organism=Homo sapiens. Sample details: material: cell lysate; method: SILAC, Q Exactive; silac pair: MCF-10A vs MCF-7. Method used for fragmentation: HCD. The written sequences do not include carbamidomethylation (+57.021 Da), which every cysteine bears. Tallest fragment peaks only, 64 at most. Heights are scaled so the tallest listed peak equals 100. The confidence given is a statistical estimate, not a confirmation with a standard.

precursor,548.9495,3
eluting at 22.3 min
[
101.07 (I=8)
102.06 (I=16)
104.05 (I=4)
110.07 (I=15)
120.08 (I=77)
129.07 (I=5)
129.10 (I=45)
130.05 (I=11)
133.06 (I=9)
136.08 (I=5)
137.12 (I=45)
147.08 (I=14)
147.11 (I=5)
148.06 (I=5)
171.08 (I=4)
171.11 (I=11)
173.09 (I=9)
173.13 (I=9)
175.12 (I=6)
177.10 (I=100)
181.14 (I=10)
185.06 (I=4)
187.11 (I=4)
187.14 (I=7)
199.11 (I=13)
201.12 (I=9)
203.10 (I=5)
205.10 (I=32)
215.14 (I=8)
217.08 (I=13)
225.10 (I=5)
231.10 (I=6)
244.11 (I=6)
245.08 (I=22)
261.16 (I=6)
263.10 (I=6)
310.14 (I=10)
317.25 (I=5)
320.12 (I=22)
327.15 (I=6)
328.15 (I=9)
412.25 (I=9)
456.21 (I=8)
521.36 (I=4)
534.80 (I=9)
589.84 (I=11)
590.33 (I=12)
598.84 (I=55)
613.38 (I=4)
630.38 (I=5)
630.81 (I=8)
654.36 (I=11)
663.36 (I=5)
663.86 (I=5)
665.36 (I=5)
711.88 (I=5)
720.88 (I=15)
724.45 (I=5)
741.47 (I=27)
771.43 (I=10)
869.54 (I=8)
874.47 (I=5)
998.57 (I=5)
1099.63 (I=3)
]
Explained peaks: a2 (177.10) | imm. F (120.08) | y10 2+ (598.84) | y1-H2O (129.10) | b2 (205.10) | y6 (741.47) | b3 (320.12) | int(DE) (245.08) | imm. E (102.06) | y12 2+ (720.88) | int(DE-CO) (217.08) | int(PT) (199.11) | y10-NH3 2+ (590.33) | y10-H2O 2+ (589.84) | int(PT-CO) (171.11) | y11-H2O 2+ (654.36) | int(EPT-H2O) (310.14) | int(EPT) (328.15) | y7 (869.54) | imm. Q (101.07) | int(PTEQ) (456.21) | int(TE) (231.10) | y2 (261.16) | int(FD) (263.10) | y8 (998.57) | y1 (147.11) | int(TE-CO) (203.10) | y11 2+ isotope (663.86) | y6-NH3 (724.45) | y11 2+ (663.36) | y12-H2O 2+ (711.88) | y9 (1099.63)
Match: GFDEPTEQPVRKNK (0.99)
Chemical formula: C71H113N21O24; Calculated mass: 1643.8267 Da; Mass error: -0.0 ppm; Explained intensity: 69%; Source protein: Jupiter microtubule associated homolog 1 (JPT1, Q9UK76); Protein positions: 33-46; Protein's organism: Homo sapiens; Residues the ladder does not order: G1-F2, P9-K12